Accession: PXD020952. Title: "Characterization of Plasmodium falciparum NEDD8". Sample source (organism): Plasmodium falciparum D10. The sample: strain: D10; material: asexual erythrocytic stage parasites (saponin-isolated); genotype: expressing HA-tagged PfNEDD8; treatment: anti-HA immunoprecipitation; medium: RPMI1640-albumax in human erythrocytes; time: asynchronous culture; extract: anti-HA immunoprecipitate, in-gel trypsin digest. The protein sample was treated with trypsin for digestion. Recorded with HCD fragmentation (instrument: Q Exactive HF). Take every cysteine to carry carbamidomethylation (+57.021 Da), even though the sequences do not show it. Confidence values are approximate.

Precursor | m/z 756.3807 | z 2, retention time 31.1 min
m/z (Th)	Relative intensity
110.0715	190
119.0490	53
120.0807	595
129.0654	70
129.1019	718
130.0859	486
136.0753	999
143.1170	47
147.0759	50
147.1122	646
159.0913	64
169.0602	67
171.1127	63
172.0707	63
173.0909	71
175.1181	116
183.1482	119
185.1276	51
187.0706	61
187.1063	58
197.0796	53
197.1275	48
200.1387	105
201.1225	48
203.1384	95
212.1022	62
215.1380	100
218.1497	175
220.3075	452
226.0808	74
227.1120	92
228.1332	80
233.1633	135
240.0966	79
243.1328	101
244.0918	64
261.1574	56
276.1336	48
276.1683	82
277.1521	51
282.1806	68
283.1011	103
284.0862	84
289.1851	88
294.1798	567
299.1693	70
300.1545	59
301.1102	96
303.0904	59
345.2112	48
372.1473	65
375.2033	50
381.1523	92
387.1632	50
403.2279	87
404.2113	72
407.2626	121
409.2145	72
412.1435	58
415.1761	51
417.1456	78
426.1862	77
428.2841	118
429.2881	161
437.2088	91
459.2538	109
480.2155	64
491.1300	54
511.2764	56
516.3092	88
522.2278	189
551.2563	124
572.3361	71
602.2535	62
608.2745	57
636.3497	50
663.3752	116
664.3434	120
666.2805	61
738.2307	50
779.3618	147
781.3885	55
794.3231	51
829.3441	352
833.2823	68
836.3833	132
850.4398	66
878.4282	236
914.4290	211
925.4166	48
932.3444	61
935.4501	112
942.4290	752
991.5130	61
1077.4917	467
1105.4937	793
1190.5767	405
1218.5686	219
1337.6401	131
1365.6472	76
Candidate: SRYDSYGLYIFK
Posterior probability: 99%
Monoisotopic mass: 1510.7456 Da
Explained intensity: 56%
Cleavages seen: 6 of 11
Protein's organism: Plasmodium falciparum
Observed mass: 1510.747 Da
Stretches of unproven order: S1-D4, S5-G7
Annotated peaks: 147.1122 -> y1+ | 294.1798 -> y2+ | 407.2626 -> y3+ | 522.2278 -> b4+ | 829.3441 -> b7+ | 415.1761 -> b7++ | 942.4290 -> b8+ | 1105.4937 -> b9+ | 1218.5686 -> b10+ | 1365.6472 -> b11+ | 129.1019 -> y1-H2O+ | 130.0859 -> y1-NH3+ | 276.1683 -> y2-H2O+ | 277.1521 -> y2-NH3+ | 227.1120 -> b2-NH3+ | 914.4290 -> a8+ | 1077.4917 -> a9+ | 1190.5767 -> a10+ | 1337.6401 -> a11+ | 143.1170 -> internal GL-CO | 171.1127 -> internal GL | 233.1633 -> internal IF-CO | 261.1574 -> internal IF | 120.0807 -> Imm-F | 136.0753 -> Imm-Y